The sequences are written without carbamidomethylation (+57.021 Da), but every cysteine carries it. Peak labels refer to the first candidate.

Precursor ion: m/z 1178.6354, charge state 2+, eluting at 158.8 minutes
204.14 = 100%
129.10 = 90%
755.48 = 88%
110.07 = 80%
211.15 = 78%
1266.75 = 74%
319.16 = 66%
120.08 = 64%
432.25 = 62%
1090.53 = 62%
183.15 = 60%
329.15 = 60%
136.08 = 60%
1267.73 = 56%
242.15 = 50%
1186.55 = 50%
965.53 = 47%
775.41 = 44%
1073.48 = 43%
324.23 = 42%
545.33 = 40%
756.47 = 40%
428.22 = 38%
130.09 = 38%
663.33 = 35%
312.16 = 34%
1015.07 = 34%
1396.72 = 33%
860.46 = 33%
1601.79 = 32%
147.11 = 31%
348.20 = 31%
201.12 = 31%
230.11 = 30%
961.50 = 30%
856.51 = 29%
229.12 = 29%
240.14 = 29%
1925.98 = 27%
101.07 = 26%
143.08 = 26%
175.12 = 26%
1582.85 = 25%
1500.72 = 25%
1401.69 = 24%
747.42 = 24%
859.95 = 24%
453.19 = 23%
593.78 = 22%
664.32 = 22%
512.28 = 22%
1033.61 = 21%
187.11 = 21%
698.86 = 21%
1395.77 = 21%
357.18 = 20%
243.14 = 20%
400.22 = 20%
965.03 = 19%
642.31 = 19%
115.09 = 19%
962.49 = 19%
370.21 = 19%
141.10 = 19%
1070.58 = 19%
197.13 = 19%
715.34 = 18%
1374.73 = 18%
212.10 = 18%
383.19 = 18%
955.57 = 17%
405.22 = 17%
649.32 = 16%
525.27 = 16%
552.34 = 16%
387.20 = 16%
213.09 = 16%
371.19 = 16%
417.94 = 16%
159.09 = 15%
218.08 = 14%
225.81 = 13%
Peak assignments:
y1 +K 147.11
y2 +G 204.14
y3 +D 319.16
y4 +I 432.25
y5 +L 545.33
y7 +PL 755.48
y8 +T 856.51
y9 +V 955.57
y12 +PVD 1266.75
y13 +E 1395.77
y15²⁺ +HW 859.95
y17²⁺ +PI 965.03
b2 +AA 143.08
b4 +AD 329.15
b5 +V 428.22
b6 +P 525.27
b8 +IH 775.41
b9 +W 961.50
b10 +E 1090.53
b13 +PVD 1401.69
b14 +V 1500.72
b15 +T 1601.79
y1-H2O 129.10
y1-NH3 130.09
y2-NH3 187.11
a2 115.09
a5 400.22
a8 747.42
int. PI-CO 183.15
int. VP 197.13
int. VT 201.12
int. PI 211.15
int. ID 229.12
int. DVP 312.16
int. PLL 324.23
int. PIH 348.20
int. ADVP 383.19
int. PVDVT 512.28
int. PIHWE 663.33
immonium H 110.07
immonium W 159.09
y15²⁺ 13C 860.46
ID: AAADVPIHWEPVDVTPLLIDGK (0.99)
Mods: none
Elemental formula: C109H170N26O32
Monoisotopic mass: 2355.2474 Da
Share of listed intensity explained: 61%
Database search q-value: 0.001
Source protein: Isocitrate dehydrogenase [NAD] subunit 2, mitochondrial (IDH2, A0A1D8PGS5)
Position in protein: 61-82

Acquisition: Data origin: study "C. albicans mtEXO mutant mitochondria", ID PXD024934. Sample from Candida albicans. Conditions of this sample: material: isolated mitochondria; extract: FASP trypsin digest. Digestion protease: trypsin. Data were collected with HCD fragmentation on LTQ Orbitrap Elite.